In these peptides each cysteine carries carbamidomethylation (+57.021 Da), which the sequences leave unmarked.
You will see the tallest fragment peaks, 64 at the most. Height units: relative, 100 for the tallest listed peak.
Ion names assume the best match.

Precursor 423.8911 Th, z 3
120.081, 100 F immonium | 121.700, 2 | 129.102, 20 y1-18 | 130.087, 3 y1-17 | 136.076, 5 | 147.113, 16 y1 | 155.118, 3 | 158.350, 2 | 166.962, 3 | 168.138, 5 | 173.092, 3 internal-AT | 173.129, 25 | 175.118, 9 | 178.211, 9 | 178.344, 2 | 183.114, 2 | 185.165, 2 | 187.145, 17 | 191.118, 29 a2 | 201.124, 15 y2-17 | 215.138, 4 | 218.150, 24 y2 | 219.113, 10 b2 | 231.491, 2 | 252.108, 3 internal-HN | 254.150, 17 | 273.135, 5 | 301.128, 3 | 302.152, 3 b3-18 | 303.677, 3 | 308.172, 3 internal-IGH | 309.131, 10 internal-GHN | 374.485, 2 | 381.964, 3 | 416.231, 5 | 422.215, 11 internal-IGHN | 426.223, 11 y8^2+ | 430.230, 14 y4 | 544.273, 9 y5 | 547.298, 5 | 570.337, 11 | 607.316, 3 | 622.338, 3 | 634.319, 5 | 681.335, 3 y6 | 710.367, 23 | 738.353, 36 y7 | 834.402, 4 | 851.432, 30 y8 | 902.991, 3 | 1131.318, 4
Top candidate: FATVIGHNPDAK [near certain]
Molecular formula: C57H88N16O17; Organism: Spodoptera frugiperda; Neutral mass: 1268.651 Da; Residues whose order the peaks leave open: F1-A2, T3-V4, P9-D10

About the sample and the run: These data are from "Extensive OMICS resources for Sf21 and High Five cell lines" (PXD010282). The study covers Spodoptera frugiperda and Trichoplusia ni. Sample conditions: strain: High Five; material: cells; extract: tryptic peptides, high pH reversed-phase prefractionated; method: MaxQuant Andromeda peak list, HCD FTMS. Protein cleavage by trypsin. The software merged each recognised isotope cluster into one peak at charge 1.